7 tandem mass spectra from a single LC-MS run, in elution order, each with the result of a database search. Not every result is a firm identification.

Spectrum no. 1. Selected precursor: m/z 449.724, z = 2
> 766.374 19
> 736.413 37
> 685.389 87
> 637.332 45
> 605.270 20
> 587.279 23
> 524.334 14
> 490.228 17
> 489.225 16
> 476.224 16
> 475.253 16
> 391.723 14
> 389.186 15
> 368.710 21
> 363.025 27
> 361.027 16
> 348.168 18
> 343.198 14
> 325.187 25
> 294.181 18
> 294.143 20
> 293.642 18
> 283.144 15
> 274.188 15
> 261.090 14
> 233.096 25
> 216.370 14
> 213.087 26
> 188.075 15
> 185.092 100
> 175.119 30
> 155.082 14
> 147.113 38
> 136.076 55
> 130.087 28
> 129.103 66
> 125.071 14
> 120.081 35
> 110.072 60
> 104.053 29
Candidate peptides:
#1 LN(-17.03)HQEFK (possible, 55%)
Peaks accounted for: 147.113 y1+, 294.181 y2+, 348.168 b3+, 476.224 b4+, 605.270 b5+, 129.103 y1-H2O+, 130.087 y1-NH3+, 110.072 imm(H), 120.081 imm(F)

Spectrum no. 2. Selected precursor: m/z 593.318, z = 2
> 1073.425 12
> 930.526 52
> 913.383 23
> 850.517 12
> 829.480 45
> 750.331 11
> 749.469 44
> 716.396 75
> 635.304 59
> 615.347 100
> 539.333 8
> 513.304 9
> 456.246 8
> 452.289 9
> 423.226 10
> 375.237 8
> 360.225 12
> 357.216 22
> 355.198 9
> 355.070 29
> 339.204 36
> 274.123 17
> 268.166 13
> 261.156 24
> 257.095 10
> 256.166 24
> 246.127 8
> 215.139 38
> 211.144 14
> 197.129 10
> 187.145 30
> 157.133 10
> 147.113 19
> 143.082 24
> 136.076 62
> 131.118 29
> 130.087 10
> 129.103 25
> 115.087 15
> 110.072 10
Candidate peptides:
#1 N(+0.98)GYTPLHIAAK (likely, 70%)
Peaks accounted for: 147.113 y1+, 539.333 y5+, 749.469 y7+, 375.237 y7++, 850.517 y8+, 129.103 y1-H2O+, 130.087 y1-NH3+, 110.072 imm(H), 136.076 imm(Y)

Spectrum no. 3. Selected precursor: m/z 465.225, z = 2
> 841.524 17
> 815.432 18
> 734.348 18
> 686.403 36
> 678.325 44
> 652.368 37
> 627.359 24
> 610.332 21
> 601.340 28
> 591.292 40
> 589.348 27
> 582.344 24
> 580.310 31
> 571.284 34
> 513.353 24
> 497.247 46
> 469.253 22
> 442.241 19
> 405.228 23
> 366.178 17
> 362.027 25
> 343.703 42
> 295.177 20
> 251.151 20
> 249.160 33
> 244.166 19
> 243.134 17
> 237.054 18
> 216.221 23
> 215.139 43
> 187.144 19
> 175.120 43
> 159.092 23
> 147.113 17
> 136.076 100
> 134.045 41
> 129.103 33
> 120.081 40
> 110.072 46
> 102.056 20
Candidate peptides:
#1 LTLHDLCD (possible, 55%)
Peaks accounted for: 134.045 y1+, 237.054 y2+, 215.139 b2+, 580.310 b5+, 187.144 a2+, 110.072 imm(H)

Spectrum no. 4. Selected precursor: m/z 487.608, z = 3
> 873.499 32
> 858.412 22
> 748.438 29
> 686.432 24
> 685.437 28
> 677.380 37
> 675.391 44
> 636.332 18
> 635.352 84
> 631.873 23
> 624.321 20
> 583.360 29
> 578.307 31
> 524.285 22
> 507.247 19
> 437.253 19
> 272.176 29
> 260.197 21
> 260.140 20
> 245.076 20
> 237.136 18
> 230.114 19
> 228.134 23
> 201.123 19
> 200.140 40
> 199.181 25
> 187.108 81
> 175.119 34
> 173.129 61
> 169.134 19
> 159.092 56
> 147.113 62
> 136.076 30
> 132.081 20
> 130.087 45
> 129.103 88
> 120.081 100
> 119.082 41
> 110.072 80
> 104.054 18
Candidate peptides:
#1 WLLHDEVHAVLK at M+1 (likely, 65%)
Peaks accounted for: 147.113 y1+, 260.197 y2+, 524.285 y9++, 129.103 y1-H2O+, 130.087 y1-NH3+, 272.176 a2+, 110.072 imm(H), 159.092 imm(W)

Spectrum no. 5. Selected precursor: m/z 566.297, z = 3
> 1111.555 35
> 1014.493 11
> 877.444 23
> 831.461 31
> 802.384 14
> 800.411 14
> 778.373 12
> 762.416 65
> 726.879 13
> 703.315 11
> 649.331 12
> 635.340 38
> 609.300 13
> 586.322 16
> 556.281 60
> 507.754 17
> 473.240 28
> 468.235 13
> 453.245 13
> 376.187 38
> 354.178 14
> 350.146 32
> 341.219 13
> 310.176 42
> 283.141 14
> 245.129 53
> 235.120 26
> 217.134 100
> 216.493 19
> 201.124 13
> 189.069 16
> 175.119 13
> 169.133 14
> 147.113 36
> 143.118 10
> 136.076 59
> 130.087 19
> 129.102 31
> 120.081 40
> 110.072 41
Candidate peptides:
#1 PFLDIPHDPNAAVYK (confident, 99%)
Peaks accounted for: 147.113 y1+, 310.176 y2+, 762.416 y7+, 877.444 y8+, 1014.493 y9+, 507.754 y9++, 1111.555 y10+, 556.281 y10++, 726.879 y13++, 800.411 y14++, 245.129 b2+, 473.240 b4+, 586.322 b5+, 468.235 b8++, 609.300 b11++, 129.102 y1-H2O+, 130.087 y1-NH3+, 217.134 a2+, 235.120 PH internal, 283.141 PNA internal, 350.146 PHD internal, 354.178 PNAA internal, 376.187 FLD internal, 453.245 PNAAV internal, 110.072 imm(H), 120.081 imm(F), 136.076 imm(Y)

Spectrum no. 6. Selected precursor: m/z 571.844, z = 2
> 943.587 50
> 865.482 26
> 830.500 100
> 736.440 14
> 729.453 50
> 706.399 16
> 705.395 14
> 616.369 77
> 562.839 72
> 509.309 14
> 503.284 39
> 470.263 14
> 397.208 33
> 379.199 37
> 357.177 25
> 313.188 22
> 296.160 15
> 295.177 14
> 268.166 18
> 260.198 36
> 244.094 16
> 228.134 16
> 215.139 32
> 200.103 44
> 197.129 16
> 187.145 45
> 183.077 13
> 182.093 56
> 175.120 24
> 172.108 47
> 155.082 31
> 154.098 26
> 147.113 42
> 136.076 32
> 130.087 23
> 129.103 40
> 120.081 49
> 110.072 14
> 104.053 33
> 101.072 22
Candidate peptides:
#1 AQLASLNGKLK (unlikely, 20%)
#2 QAIRFQ(-17.03)KIR (unlikely, 10%)
Another sequence also explains some of the peaks.
Peaks accounted for (first sequence): 147.113 y1+, 260.198 y2+, 943.587 y9+, 200.103 b2+, 313.188 b3+, 129.103 y1-H2O+, 130.087 y1-NH3+, 182.093 b2-H2O+, 183.077 b2-NH3+, 295.177 b3-H2O+, 296.160 b3-NH3+, 172.108 a2+, 562.839 prec-H2O++, 228.134 LN internal, 101.072 imm(Q)

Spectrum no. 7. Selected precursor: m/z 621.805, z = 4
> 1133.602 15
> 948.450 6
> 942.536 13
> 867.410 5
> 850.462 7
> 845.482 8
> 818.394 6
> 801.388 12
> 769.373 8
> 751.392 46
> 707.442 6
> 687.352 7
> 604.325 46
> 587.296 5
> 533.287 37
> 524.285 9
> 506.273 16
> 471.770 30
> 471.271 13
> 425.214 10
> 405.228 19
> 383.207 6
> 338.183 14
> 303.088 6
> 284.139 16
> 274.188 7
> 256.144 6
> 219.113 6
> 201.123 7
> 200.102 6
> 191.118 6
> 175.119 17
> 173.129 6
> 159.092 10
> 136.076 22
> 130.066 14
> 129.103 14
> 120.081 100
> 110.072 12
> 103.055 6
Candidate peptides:
#1 SLHSVYNFC(+57.02)DKPWVFAQMVR (confident, 99%)
Peaks accounted for: 175.119 y1+, 274.188 y2+, 405.228 y3+, 533.287 y4+, 604.325 y5+, 751.392 y6+, 850.462 y7+, 1133.602 y9+, 201.123 b2+, 338.183 b3+, 425.214 b4+, 524.285 b5+, 687.352 b6+, 801.388 b7+, 948.450 b8+, 867.410 b14++, 587.296 y5-NH3+, 506.273 b5-H2O+, 173.129 a2+, 191.118 FA-CO internal, 200.102 AQ internal, 219.113 FA internal, 256.144 PW-CO internal, 284.139 PW internal, 383.207 PWV internal, 110.072 imm(H), 120.081 imm(F), 136.076 imm(Y), 159.092 imm(W)

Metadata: This one is from Homo sapiens. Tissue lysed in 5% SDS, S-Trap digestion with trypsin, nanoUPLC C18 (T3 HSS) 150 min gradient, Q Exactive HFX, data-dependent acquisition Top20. Experimental condition: material: brain tissue; clinical group: idiopathic Parkinson's disease. Digested with trypsin. The fragments were produced by HCD.